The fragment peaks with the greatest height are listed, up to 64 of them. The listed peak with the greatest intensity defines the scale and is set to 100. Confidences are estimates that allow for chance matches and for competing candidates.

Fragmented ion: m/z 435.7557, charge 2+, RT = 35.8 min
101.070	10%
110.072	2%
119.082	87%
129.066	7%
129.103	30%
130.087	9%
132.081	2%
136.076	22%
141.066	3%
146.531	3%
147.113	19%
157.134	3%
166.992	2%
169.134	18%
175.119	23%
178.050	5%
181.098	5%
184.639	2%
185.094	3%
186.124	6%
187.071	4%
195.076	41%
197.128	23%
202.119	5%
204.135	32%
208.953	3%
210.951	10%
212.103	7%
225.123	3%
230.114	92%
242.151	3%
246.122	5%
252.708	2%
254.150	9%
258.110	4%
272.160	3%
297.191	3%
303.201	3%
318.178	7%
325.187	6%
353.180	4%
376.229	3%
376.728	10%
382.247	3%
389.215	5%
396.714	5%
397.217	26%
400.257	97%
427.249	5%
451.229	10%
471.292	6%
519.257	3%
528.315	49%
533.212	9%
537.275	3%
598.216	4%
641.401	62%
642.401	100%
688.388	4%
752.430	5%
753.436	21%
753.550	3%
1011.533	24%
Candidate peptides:
- TQLGAPVGK (99%)
Modified residues: none
Chemical formula: C38H67N11O12
Theoretical neutral mass: 869.4971 Da
Share of listed intensity explained: 51%
Source protein: Dynein heavy chain at 16F (Dhc16F, Q9VWZ3)
Observed mass: 869.497 Da
Residues the ladder does not order: T1-Q2
Matched peaks: imm. Q at 101.070; GA internal at 129.066; y1-H2O at 129.103; y1-NH3 at 130.087; y1 at 147.113; PV-CO internal at 169.134; y2-H2O at 186.124; PV internal at 197.128; a2 at 202.119; y2 at 204.135; b2-H2O at 212.103; b2 at 230.114; QL internal at 242.151; PVG internal at 254.150; y3 at 303.201; b3-H2O at 325.187; y4-H2O at 382.247; y4 at 400.257; y5 at 471.292; y6 at 528.315; y7 at 641.401; y8-NH3 at 752.430

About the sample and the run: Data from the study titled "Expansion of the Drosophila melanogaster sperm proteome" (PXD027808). The specimen is from Drosophila melanogaster. Sample conditions: strain: w1118; material: sperm from seminal vesicles; time: 7 days old; medium: cornmeal medium. For digestion, trypsin was used. Note that the instrument was Q Exactive.